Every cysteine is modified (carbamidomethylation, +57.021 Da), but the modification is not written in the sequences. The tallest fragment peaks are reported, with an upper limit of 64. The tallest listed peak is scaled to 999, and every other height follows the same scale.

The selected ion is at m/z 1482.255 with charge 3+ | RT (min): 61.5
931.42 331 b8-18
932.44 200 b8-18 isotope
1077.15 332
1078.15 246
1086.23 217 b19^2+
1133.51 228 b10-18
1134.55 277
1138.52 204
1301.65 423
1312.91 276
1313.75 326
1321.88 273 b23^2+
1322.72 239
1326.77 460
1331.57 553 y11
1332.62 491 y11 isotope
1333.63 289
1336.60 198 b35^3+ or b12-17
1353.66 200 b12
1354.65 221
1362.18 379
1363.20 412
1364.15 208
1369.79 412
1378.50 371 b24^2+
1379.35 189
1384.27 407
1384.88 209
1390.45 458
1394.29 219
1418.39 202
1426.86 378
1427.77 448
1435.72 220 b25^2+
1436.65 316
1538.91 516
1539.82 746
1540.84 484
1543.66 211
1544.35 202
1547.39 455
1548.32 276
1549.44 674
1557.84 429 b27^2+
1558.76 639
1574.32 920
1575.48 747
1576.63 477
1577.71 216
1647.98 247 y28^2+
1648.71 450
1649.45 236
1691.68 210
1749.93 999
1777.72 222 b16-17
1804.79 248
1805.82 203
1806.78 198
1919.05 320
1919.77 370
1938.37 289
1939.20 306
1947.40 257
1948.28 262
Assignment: EHNPDQLDSDSDRIGDTCDNNQDIDEDGHQNNLDNCPY
How sure: tentative
Measured neutral mass: 4443.743 Da

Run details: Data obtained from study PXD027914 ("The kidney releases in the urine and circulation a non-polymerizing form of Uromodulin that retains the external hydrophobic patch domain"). Species of origin: Homo sapiens. Conditions of this sample: method: Orbitrap Fusion Lumos, chymotrypsin digest, CID. The digestion used chymotrypsin. Fragment ions were generated by CID. Fragment masses are of low resolution, good to about 0.5 m/z.